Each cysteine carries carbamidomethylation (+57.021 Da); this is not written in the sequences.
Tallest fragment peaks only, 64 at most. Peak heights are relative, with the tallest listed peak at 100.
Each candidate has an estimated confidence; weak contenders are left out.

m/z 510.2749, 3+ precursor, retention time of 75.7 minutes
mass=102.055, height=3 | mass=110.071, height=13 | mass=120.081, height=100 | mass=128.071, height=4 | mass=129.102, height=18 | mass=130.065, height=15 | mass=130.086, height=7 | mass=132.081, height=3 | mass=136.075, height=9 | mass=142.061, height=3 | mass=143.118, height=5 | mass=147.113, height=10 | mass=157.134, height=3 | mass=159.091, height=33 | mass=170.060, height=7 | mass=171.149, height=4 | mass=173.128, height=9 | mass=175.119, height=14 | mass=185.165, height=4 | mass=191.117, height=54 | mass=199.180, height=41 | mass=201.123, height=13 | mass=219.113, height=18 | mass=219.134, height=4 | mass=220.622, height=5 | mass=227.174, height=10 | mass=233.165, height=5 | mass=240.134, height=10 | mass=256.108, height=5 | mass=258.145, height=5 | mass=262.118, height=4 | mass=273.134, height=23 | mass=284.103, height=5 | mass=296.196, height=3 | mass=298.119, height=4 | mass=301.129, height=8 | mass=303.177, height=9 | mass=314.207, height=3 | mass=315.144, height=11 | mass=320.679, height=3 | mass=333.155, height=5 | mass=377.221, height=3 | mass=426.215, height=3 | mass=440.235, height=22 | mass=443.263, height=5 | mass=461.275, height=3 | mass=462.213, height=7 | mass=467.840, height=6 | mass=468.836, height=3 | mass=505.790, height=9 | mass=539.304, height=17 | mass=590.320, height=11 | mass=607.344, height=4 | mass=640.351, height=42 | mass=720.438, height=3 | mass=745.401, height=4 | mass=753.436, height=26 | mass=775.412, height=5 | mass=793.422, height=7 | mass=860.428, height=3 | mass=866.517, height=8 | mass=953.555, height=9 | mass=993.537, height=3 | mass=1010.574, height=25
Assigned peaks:
ion	m/z
y1	175.119
y2	303.177
y3	440.235
y3++	220.622
y4	539.304
y5	640.351
y5++	320.679
y6	753.436
y6++	377.221
y7	866.517
y8	953.555
y9	1010.574
y9++	505.790
b2	219.113
b3	333.155
y9-NH3	993.537
y10-NH3++	590.320
b3-H2O	315.144
a2	191.117
int(SL-CO)	173.128
int(LL-CO)	199.180
int(SL)	201.123
int(LL)	227.174
int(GSL-H2O)	240.134
int(GSL)	258.145
int(FN)	262.118
int(NW-CO)	273.134
int(SLL-H2O)	296.196
int(NW)	301.129
int(SLL)	314.207
Imm-H	110.071
Imm-F	120.081
Imm-W	159.091
Suggested sequence: AFNWGSLLTVHQR
Reliability: near certain
Formula: C70H105N21O18
Calculated monoisotopic mass: 1527.7946 Da
Precursor error: +5.4 ppm
Share of listed intensity explained: 77%
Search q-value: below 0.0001
Species: Homo sapiens
Measured neutral mass: 1527.803 Da

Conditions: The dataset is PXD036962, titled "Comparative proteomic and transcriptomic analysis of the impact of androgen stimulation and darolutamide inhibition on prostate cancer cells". The material is from Homo sapiens. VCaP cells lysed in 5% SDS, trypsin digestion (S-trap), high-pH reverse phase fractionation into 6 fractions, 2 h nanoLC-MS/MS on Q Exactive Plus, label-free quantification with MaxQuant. The sample: strain: VCaP; material: prostate cancer cell line. The protease used was trypsin. Fragmentation was carried out by HCD, with Q Exactive Plus as the instrument.